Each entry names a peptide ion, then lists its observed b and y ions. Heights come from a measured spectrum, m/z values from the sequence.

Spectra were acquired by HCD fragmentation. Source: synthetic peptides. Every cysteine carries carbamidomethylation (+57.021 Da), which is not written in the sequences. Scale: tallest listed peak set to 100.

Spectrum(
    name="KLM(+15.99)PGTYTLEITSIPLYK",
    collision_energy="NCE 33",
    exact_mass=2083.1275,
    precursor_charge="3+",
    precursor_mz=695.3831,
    ions=[(147.113, 6, "y1"), (242.186, 1, "b2"), (310.176, 22, "y2"), (389.222, 16, "b3"), (404.207, 1, "b7²⁺"), (423.260, 3, "y3"), (454.731, 8, "b8²⁺"), (511.273, 2, "b9²⁺"), (520.313, 100, "y4"), (543.296, 1, "b5"), (575.794, 4, "b10²⁺"), (632.336, 4, "b11²⁺"), (633.397, 11, "y5"), (644.344, 9, "b6"), (682.860, 2, "b12²⁺"), (720.429, 25, "y6"), (807.407, 13, "b7"), (821.477, 47, "y7"), (908.455, 24, "b8"), (934.561, 19, "y8"), (978.524, 1, "y17²⁺"), (1021.539, 11, "b9"), (1063.603, 9, "y9"), (1150.581, 21, "b10"), (1176.688, 2, "y10"), (1263.665, 1, "b11")]
)

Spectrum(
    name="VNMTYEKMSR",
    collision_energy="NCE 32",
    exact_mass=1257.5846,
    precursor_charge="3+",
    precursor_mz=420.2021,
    ions=[(175.119, 65, "y1"), (214.119, 32, "b2"), (261.147, 3, "y4²⁺"), (262.151, 29, "y2"), (325.668, 3, "y5²⁺"), (393.191, 66, "y3"), (407.200, 42, "y6²⁺"), (457.724, 50, "y7²⁺"), (521.286, 87, "y4"), (523.244, 31, "y8²⁺"), (580.265, 18, "y9²⁺"), (609.270, 4, "b5"), (650.329, 90, "y5"), (813.392, 99, "y6"), (914.440, 100, "y7")]
)

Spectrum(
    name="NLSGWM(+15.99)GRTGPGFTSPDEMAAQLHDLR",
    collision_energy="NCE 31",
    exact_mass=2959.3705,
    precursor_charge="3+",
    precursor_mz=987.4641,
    ions=[(175.119, 39, "y1"), (228.134, 58, "b2"), (288.203, 100, "y2"), (315.166, 11, "b3"), (403.230, 14, "y3"), (426.738, 7, "y7²⁺"), (462.257, 6, "y8²⁺"), (510.240, 8, "b9²⁺"), (540.289, 26, "y4"), (558.267, 5, "b5"), (653.373, 18, "y5"), (698.338, 20, "y12²⁺"), (781.432, 23, "y6"), (852.469, 34, "y7"), (923.506, 41, "y8"), (1054.546, 22, "y9"), (1128.545, 12, "y21²⁺"), (1183.589, 22, "y10"), (1298.616, 12, "y11"), (1323.613, 7, "y24²⁺"), (1367.129, 9, "y25²⁺"), (1377.637, 10, "b13"), (1395.669, 46, "y12"), (1482.701, 18, "y13"), (1565.717, 9, "b15")]
)

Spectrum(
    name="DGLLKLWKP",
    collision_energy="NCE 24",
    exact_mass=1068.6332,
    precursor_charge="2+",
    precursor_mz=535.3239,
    ions=[(116.071, 100, "y1"), (173.056, 2, "b2"), (244.166, 12, "y2"), (286.140, 21, "b3"), (392.758, 3, "y6²⁺"), (399.224, 12, "b4"), (449.300, 2, "y7²⁺"), (477.810, 29, "y8²⁺"), (527.319, 6, "b5"), (543.329, 4, "y4"), (640.403, 19, "b6"), (671.424, 6, "y5"), (784.508, 6, "y6"), (826.482, 49, "b7"), (954.577, 47, "b8")]
)

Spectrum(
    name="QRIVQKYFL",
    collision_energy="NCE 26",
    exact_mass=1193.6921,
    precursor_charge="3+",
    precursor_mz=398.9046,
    ions=[(132.102, 58, "y1"), (199.629, 6, "b3²⁺"), (279.170, 23, "y2"), (285.167, 18, "b2"), (398.251, 100, "b3"), (458.772, 17, "b7²⁺"), (497.319, 26, "b4"), (532.306, 40, "b8²⁺"), (533.824, 8, "y8²⁺"), (570.329, 18, "y4"), (625.378, 28, "b5"), (698.387, 20, "y5"), (753.473, 11, "b6")]
)

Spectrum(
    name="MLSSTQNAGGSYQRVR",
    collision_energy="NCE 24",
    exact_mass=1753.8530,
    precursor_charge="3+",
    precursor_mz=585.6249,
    ions=[(175.119, 1, "y1"), (245.132, 15, "b2"), (332.164, 2, "b3"), (419.196, 1, "b4"), (461.746, 1, "y8²⁺"), (497.265, 1, "y9²⁺"), (520.244, 1, "b5"), (554.286, 3, "y10²⁺"), (618.316, 5, "y11²⁺"), (668.839, 6, "y12²⁺"), (712.355, 13, "y13²⁺"), (755.871, 100, "y14²⁺"), (762.345, 1, "b7"), (812.414, 16, "y15²⁺")]
)

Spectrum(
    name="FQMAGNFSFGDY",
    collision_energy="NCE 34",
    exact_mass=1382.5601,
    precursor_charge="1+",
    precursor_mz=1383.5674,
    ions=[(182.081, 13, "y1"), (276.134, 100, "b2"), (297.108, 10, "y2"), (354.130, 8, "y3"), (407.175, 31, "b3"), (478.212, 8, "b4"), (501.198, 12, "y4"), (535.233, 10, "b5"), (588.230, 3, "y5"), (649.276, 4, "b6"), (735.298, 5, "y6"), (796.345, 6, "b7")]
)

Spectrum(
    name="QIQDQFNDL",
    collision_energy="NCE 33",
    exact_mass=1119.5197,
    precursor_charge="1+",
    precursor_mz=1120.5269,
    ions=[(242.150, 98, "b2"), (247.129, 17, "y2"), (370.208, 49, "b3"), (485.235, 100, "b4")]
)

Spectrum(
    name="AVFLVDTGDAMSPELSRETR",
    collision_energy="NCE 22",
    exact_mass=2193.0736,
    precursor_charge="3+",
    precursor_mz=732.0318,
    ions=[(171.113, 19, "b2"), (175.119, 3, "y1"), (318.181, 47, "b3"), (431.265, 38, "b4"), (494.265, 3, "y8²⁺"), (530.334, 15, "b5"), (537.781, 7, "y9²⁺"), (603.301, 5, "y10²⁺"), (638.819, 9, "y11²⁺"), (645.361, 6, "b6"), (696.333, 9, "y12²⁺"), (724.844, 33, "y13²⁺"), (746.408, 6, "b7"), (775.367, 32, "y14²⁺"), (832.881, 99, "y15²⁺"), (882.415, 100, "y16²⁺"), (938.957, 34, "y17²⁺"), (1012.491, 27, "y18²⁺")]
)

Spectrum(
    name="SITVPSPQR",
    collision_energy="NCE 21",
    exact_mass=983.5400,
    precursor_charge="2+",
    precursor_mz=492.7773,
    ions=[(175.119, 1, "y1"), (201.123, 15, "b2"), (292.661, 9, "y5²⁺"), (302.171, 14, "b3"), (303.178, 2, "y2"), (342.195, 2, "y6²⁺"), (392.719, 2, "y7²⁺"), (400.230, 1, "y3"), (401.239, 11, "b4"), (449.261, 1, "y8²⁺"), (487.262, 2, "y4"), (498.292, 1, "b5"), (584.315, 100, "y5"), (585.324, 26, "b6"), (683.383, 7, "y6"), (784.431, 28, "y7")]
)

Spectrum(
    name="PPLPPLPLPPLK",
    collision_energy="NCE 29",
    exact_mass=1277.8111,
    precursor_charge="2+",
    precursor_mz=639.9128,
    ions=[(147.113, 11, "y1"), (195.113, 11, "b2"), (260.197, 2, "y2"), (308.197, 6, "b3"), (357.250, 17, "y3"), (405.250, 16, "b4"), (437.792, 24, "y8²⁺"), (454.302, 5, "y4"), (542.860, 21, "y10²⁺"), (567.386, 3, "y5"), (591.386, 100, "y11²⁺"), (712.439, 5, "b7"), (777.523, 4, "y7"), (825.523, 3, "b8"), (874.576, 24, "y8"), (922.576, 12, "b9"), (1084.713, 26, "y10"), (1181.766, 4, "y11")]
)